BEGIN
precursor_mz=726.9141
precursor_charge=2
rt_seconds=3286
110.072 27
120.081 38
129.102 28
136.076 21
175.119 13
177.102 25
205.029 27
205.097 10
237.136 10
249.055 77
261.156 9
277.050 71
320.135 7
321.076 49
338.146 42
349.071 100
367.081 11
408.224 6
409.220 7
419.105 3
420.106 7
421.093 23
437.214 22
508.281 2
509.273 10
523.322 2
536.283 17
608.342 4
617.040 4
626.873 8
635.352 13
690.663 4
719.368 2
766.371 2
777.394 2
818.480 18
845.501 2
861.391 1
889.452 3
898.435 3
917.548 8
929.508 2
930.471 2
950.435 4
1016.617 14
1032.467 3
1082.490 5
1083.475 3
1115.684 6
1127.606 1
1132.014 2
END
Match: AEHVVVPIVTFNK 99%
Formula: C68H109N17O18
Theoretical neutral mass: 1451.8136 Da
Explained intensity: 36%
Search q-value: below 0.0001
Neutral mass: 1451.814 Da
Identified fragments: y2 (261.156) | y3 (408.224) | y4 (509.273) | y5 (608.342) | y7 (818.480) | y8 (917.548) | y9 (1016.617) | y10 (1115.684) | y11++ (626.873) | b3 (338.146) | b4 (437.214) | b5 (536.283) | b6 (635.352) | y1-H2O (129.102) | b3-H2O (320.135) | a4 (409.220) | immonium H (110.072) | immonium F (120.081)

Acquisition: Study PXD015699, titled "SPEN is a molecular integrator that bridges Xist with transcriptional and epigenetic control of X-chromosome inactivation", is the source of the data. The origin of the sample is Mus musculus. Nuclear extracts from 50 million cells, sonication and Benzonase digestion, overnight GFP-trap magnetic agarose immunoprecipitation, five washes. The sample: material: nuclear extract; extract: GFP-trap immunoprecipitate. The peptides come from proteins digested with trypsin. Spectra were acquired by HCD fragmentation; the instrument was Q Exactive HF-X.